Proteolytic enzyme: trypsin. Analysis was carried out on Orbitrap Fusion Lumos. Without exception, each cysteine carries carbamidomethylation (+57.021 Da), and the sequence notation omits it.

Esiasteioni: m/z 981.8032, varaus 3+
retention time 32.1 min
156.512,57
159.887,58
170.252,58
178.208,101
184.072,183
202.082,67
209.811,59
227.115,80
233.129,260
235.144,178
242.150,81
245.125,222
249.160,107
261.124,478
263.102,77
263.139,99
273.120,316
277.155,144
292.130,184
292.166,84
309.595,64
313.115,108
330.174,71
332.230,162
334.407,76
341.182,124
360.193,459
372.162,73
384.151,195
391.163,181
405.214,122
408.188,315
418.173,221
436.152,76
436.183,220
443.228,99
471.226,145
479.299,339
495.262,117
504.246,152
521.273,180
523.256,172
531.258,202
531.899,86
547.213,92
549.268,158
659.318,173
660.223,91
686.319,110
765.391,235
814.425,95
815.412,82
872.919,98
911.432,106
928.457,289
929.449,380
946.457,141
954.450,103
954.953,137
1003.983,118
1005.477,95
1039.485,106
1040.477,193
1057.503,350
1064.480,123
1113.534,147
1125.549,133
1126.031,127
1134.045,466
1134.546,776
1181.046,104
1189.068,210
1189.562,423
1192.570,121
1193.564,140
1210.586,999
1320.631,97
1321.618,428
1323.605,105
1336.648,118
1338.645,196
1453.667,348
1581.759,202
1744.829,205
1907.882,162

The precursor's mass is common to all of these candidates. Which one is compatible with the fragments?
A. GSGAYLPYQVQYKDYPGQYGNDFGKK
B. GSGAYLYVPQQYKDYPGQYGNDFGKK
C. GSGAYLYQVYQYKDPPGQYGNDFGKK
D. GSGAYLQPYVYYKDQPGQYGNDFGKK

Select D (GSGAYLQPYVYYKDQPGQYGNDFGKK).

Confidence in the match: 99%
Ions assigned: 332.23 -> y3, 479.30 -> y4, 765.39 -> y7, 928.46 -> y8, 1113.53 -> y10, 1210.59 -> y11, 1338.65 -> y12, 1453.67 -> y13, 1581.76 -> y14, 1744.83 -> y15, 872.92 -> y15^2, 1907.88 -> y16, 954.45 -> y16^2, 1003.98 -> y17^2, 1134.05 -> y19^2, 202.08 -> b3, 273.12 -> b4, 436.18 -> b5, 549.27 -> b6, 911.43 -> y8-NH3, 1039.49 -> y9-NH3, 1192.57 -> y11-H2O, 1193.56 -> y11-NH3, 1320.63 -> y12-H2O, 1321.62 -> y12-NH3, 1189.07 -> y20-H2O^2, 1189.56 -> y20-NH3^2, 184.07 -> b3-H2O, 418.17 -> b5-H2O, 531.26 -> b6-H2O, 659.32 -> b7-H2O, 245.13 -> a4, 408.19 -> a5, 521.27 -> a6, 233.13 -> int PY-CO, 235.14 -> int YV-CO, 242.15 -> int LQ, 249.16 -> int YL-CO, 261.12 -> int PY, 263.10 -> int DF, 263.14 -> int YV, 277.16 -> int YL, 292.13 -> int QY, 292.17 -> int YK, 360.19 -> int PYV, 405.21 -> int YLQ, 523.26 -> int PYVY, 686.32 -> int PYVYY, 954.95 -> y16^2+i, 1134.55 -> y19^2+i